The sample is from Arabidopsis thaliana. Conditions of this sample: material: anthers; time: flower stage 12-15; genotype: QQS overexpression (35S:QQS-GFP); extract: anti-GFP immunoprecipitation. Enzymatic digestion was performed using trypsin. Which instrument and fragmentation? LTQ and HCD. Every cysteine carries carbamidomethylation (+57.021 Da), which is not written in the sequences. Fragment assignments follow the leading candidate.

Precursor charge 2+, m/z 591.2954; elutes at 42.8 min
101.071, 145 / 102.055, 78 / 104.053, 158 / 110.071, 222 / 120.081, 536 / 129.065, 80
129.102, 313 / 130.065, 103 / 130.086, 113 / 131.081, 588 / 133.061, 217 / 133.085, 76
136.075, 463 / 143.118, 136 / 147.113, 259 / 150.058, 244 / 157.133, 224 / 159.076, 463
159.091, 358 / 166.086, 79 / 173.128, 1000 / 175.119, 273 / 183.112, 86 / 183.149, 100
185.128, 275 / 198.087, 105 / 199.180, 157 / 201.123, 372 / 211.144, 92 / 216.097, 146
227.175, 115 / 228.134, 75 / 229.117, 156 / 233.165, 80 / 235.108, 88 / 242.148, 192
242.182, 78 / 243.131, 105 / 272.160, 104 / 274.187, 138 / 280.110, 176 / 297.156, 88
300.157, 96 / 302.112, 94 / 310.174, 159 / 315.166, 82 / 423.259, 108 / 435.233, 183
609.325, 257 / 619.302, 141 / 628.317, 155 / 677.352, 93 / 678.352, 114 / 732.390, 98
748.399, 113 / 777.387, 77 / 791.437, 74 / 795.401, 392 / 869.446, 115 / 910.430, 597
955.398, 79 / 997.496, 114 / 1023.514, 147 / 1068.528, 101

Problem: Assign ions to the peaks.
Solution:
147.113	y1 +K
310.174	y2 +Y
423.259	y3 +L
609.325	y5 +GE
795.401	y6 +W
910.430	y7 +D
1023.514	y8 +I
159.076	b2 +SA
272.160	b3 +I
129.102	y1-H2O
130.086	y1-NH3
777.387	y6-H2O
131.081	a2
300.157	int. AID
102.055	immonium E
136.075	immonium Y
159.091	immonium W

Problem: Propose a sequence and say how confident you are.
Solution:
1. SAIDWGELYK (confident, 99%)
Probably co-isolated: SLNTVWAQHLSEEVR, charge 3, m/z 590.30; its peaks: y1 175.119, b2 201.123, y2 274.187, b3 315.166, y5 619.302, y6 732.390, y7 869.446